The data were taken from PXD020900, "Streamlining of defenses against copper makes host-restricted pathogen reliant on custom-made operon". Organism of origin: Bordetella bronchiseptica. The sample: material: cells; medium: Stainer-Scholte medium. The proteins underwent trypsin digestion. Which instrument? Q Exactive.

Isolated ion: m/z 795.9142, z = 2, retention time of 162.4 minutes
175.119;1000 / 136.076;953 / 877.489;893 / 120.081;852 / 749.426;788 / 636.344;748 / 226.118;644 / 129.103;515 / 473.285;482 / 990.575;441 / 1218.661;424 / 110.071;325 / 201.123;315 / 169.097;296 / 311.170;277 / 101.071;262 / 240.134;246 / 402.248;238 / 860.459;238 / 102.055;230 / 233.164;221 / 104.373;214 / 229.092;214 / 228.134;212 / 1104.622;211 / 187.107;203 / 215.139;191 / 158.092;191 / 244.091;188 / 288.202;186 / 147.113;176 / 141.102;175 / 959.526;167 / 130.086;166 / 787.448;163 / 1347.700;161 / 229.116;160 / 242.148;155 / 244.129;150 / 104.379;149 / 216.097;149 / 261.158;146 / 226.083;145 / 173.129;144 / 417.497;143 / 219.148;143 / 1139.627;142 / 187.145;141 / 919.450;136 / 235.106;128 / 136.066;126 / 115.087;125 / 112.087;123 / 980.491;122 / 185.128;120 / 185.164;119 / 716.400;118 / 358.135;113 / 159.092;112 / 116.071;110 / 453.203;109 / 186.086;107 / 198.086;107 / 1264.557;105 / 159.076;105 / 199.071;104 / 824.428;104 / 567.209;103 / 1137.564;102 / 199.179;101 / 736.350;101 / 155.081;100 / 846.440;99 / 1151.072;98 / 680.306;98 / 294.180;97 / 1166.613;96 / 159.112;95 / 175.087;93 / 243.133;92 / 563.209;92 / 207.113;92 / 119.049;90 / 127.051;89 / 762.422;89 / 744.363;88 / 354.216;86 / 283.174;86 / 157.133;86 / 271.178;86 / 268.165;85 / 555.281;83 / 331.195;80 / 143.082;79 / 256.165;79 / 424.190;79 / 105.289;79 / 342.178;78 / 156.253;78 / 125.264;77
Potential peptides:
- GSVENNLQLYANLR (secure)
PTMs: none
Molecular formula: C68H111N21O23
Monoisotopic mass: 1589.8162 Da
Precursor error: -1.5 ppm
Backbone bonds with an ion: 11 of 13
Protein: Exported protein (BB0519, A0A0H3LIK4)
Residues: 346-359
Fragment matches:
imm(Q)	101.071
imm(E)	102.055
imm(R-NH3)	112.087
b(2)-H2O	127.051
imm(Y)	136.076
y(1)-NH3	158.092
y(1)	175.119
b(3)-H2O	226.118
b(3)	244.129
y(2)-NH3	271.178
y(2)	288.202
internal NNL	342.178
internal ENN	358.135
y(3)	402.248
y(4)	473.285
y(5)	636.344
y(6)	749.426
y(7)-NH3	860.459
y(7)	877.489
y(8)	990.575
y(9)	1104.622
y(10)	1218.661
y(11)	1347.700